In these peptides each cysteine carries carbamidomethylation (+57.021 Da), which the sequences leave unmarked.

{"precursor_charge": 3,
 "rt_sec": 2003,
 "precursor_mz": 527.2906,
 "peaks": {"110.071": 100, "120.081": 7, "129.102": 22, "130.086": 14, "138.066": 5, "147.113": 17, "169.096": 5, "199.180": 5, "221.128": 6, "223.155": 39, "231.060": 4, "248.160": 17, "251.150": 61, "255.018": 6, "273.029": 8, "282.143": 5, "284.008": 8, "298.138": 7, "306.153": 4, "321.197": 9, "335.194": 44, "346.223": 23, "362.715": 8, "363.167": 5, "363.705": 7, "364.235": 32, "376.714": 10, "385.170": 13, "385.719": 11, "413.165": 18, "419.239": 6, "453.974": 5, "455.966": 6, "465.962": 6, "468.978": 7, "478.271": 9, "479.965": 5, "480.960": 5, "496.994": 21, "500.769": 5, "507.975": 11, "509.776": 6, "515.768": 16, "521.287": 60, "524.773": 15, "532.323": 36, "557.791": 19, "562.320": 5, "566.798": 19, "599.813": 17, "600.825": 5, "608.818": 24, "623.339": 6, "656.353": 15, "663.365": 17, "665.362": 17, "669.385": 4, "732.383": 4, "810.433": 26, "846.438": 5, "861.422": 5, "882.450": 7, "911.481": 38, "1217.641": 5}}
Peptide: HLIPAHTFTNISTK
Match confidence: near certain, 99%
Modified residues: none
Molecular formula: C72H114N20O20
Theoretical neutral mass: 1578.8518 Da
Bonds covered: 11 of 13
From protein: Endonuclease/exonuclease/phosphatase family domain-containing protein 1 (EEPD1, Q7L9B9)
Protein positions: 468-481
Protein's organism: Homo sapiens
Measured neutral mass: 1578.850 Da
Fragment matches: 147.11 = y1 | 248.16 = y2 | 335.19 = y3 | 562.32 = y5 | 663.37 = y6 | 810.43 = y7 | 911.48 = y8 | 524.77 = y9(2+) | 608.82 = y11(2+) | 665.36 = y12(2+) | 251.15 = b2 | 364.24 = b3 | 532.32 = b5 | 669.39 = b6 | 385.72 = b7(2+) | 509.78 = b9(2+) | 566.80 = b10(2+) | 623.34 = b11(2+) | 129.10 = y1-H2O | 130.09 = y1-NH3 | 515.77 = y9-H2O(2+) | 599.81 = y11-H2O(2+) | 656.35 = y12-H2O(2+) | 346.22 = b3-H2O | 376.71 = b7-H2O(2+) | 500.77 = b9-H2O(2+) | 557.79 = b10-H2O(2+) | 223.16 = a2 | 521.29 = precursor-H2O(3+) | 169.10 = int(PA) | 306.15 = int(PAH) | 363.17 = int(FTN) | 419.24 = int(IPAH) | 110.07 = immonium H | 120.08 = immonium F

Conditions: The sample material stems from Homo sapiens. Note that fragmentation was by HCD.